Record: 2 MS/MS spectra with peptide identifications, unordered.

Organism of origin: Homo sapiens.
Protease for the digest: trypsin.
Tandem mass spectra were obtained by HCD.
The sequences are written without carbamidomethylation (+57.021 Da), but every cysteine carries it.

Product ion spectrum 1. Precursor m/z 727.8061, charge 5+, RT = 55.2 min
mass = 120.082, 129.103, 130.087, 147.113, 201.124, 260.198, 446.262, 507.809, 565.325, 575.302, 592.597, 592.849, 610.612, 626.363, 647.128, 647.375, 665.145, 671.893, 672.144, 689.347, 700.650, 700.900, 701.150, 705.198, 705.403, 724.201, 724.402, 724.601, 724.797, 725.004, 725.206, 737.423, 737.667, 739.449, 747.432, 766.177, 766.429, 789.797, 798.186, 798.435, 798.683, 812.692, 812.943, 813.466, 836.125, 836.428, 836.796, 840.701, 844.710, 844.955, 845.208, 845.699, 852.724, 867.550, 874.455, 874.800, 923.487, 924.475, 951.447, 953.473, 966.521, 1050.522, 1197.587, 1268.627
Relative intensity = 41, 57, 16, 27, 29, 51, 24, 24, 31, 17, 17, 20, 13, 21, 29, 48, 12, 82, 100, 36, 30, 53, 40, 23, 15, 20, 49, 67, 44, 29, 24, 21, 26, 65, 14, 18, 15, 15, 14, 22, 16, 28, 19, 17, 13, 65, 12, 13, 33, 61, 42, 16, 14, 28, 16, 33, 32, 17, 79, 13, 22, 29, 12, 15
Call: DLQRLLKFDQLNIQRTQKKAFVDFNEGEIK
P(correct): 99%
Calculated mass: 3633.9631 Da
Interpreted peaks: 120.082 F immonium, 129.103 y1-H2O, 130.087 y1-NH3, 147.113 y1, 201.124 a2, 260.198 y2, 446.262 y4, 507.809 b8²⁺, 565.325 b9²⁺, 575.302 y5, 626.363 b5, 689.347 y6, 724.201 p-H2O⁵⁺, 724.402 p-NH3⁵⁺, 724.601 p-NH3⁵⁺ 13C, 724.797 p-NH3⁵⁺ 13C2, 725.004 p-NH3⁵⁺ 13C3, 739.449 b6, 789.797 b19³⁺, 813.466 b20³⁺, 836.125 y21³⁺, 836.428 y7, 867.550 b7, 874.455 y22³⁺, 923.487 y23³⁺, 951.447 y8, 1050.522 y9, 1197.587 y10, 1268.627 y11

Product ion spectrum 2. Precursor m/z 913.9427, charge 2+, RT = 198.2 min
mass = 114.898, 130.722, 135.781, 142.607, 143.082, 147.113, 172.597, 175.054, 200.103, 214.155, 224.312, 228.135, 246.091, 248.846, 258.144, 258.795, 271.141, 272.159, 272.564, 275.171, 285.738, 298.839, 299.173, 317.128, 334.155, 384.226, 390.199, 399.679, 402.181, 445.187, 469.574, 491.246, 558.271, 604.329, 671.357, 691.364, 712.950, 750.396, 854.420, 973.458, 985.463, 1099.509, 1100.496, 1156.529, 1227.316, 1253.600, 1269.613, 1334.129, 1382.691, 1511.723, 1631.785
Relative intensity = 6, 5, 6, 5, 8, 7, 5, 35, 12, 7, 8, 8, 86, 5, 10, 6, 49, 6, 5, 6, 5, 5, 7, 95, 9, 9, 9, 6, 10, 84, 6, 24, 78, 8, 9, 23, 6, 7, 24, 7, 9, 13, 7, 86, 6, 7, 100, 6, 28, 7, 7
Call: (carb)-MAAQIIGNMYSLTDQK
P(correct): 99%
Calculated mass: 1825.8703 Da
Interpreted peaks: 143.082 internal AA, 147.113 y1, 175.054 b1, 200.103 internal AQ, 246.091 b2, 258.144 y2-NH3, 271.141 internal AAQ, 275.171 y2, 317.128 b3, 384.226 internal AAQI, 390.199 y3, 445.187 b4, 491.246 y4, 558.271 b5, 604.329 y5, 671.357 b6, 691.364 y6, 854.420 y7, 973.458 b9, 985.463 y8, 1099.509 y9, 1156.529 y10, 1269.613 y11, 1382.691 y12